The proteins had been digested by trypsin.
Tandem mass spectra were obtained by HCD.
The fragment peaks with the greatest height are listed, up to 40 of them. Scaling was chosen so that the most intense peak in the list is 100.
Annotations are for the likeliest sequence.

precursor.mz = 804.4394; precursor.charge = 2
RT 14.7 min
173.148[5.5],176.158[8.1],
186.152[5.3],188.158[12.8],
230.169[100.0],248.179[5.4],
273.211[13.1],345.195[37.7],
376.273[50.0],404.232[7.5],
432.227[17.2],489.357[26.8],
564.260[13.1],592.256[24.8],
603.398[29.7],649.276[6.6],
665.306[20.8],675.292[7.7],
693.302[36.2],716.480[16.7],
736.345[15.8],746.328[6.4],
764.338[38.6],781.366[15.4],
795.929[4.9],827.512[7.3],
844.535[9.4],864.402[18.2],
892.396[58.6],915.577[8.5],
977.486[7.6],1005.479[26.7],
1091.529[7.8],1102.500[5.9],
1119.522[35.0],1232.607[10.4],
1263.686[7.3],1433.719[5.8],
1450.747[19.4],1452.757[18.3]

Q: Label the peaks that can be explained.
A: y(1) = 376.273, y(2) = 489.357, y(3) = 603.398, y(4) = 716.480, y(5) = 844.535, y(6) = 915.577, y(9) = 1263.686, b(1) = 345.195, b(2) = 432.227, b(3) = 592.256, b(4) = 693.302, b(5) = 764.338, b(6) = 892.396, b(7) = 1005.479, b(8) = 1119.522, b(9) = 1232.607, y(5)-NH3 = 827.512, b(4)-H2O = 675.292, b(5)-H2O = 746.328, b(8)-NH3 = 1102.500, a(2) = 404.232, a(3) = 564.260, a(4) = 665.306, a(5) = 736.345, a(6) = 864.402, a(7) = 977.486, a(8) = 1091.529, precursor-NH3++ = 795.929, intact tag = 230.169

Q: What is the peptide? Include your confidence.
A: [TMT6plex]-DSC[Carbamidomethyl]TAQLNIK[TMT6plex]
Confidence: confident, 99%

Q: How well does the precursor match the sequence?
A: m/z (calc) = 804.4450; error = -7.0 ppm.

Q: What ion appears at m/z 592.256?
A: Assignment for m/z 592.256: b(3), i.e. the first 3 residues (DSC), charge 1+.